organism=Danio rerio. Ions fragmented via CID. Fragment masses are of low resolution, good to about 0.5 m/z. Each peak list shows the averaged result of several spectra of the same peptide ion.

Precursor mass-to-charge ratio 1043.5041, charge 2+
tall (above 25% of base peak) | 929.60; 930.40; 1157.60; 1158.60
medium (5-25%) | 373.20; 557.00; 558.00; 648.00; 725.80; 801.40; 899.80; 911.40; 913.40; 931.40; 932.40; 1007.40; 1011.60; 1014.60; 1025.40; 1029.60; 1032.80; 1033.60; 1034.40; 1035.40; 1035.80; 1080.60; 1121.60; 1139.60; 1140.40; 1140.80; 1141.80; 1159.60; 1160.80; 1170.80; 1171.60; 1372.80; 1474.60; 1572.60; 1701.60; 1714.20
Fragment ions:
y3 373.20
b8 801.40
y8-H2O 911.40
y8 929.60
y8 13C 930.40
b10-H2O 1011.60
b10 1029.60
parent-H2O++ 1034.40
b11-H2O 1139.60
b11 1157.60
b11 13C 1158.60
y10 1170.80
y12 1372.80
y14 1572.60
y15 1701.60
Best hit: LTGIEVTSDLQPPSC[+57.0215]DPEK
Probability: 0.99
Mods: carbamidomethylation on C15; Molecular formula: C88H144N22O34S; Theoretical neutral mass: 2084.9936 Da; Intensity explained: 60%